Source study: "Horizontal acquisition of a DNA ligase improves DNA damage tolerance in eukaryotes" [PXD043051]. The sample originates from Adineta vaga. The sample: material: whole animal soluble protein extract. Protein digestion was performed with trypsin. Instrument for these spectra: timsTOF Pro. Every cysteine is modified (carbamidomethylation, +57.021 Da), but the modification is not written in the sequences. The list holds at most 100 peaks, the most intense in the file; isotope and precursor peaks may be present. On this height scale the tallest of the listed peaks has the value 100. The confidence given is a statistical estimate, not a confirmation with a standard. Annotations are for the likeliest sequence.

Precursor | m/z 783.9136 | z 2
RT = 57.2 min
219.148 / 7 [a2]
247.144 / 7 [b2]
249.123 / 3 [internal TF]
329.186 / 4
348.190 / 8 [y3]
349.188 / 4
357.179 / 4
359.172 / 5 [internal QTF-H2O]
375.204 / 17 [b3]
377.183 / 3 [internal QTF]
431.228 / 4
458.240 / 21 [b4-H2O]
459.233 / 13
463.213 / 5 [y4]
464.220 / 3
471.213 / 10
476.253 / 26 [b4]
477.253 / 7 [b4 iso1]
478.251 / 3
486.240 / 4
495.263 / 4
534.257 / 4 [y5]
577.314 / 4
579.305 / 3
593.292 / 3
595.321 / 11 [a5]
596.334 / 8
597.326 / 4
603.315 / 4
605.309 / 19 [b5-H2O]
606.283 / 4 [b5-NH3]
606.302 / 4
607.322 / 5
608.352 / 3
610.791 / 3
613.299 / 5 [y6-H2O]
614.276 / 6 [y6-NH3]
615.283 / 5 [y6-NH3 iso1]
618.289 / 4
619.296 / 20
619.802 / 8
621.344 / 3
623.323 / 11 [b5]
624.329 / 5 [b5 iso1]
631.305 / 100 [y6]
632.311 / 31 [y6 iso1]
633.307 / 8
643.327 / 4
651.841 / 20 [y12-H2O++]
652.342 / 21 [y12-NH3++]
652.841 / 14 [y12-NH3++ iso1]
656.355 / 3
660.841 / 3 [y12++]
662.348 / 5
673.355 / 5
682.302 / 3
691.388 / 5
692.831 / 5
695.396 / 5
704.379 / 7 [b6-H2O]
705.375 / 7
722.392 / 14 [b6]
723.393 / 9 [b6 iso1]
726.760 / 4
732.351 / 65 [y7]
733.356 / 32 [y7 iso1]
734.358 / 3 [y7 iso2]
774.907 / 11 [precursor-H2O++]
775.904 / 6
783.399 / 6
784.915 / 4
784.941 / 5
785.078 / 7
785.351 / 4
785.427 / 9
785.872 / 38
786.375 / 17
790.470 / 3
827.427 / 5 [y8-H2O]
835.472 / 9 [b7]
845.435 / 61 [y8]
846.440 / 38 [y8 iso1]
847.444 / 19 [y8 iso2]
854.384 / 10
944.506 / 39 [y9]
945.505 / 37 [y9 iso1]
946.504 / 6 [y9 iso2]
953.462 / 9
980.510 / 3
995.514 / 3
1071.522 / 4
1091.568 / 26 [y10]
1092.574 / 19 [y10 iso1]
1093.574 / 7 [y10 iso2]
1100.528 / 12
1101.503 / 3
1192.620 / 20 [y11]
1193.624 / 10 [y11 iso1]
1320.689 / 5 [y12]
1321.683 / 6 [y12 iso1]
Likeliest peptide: FVQTFVLTPADNSK
Probability: 0.99
Other candidates: n/a
Modified residues: none; Molecular formula: C72H111N17O22; Calculated monoisotopic mass: 1565.8090 Da; Share of listed intensity explained: 71%; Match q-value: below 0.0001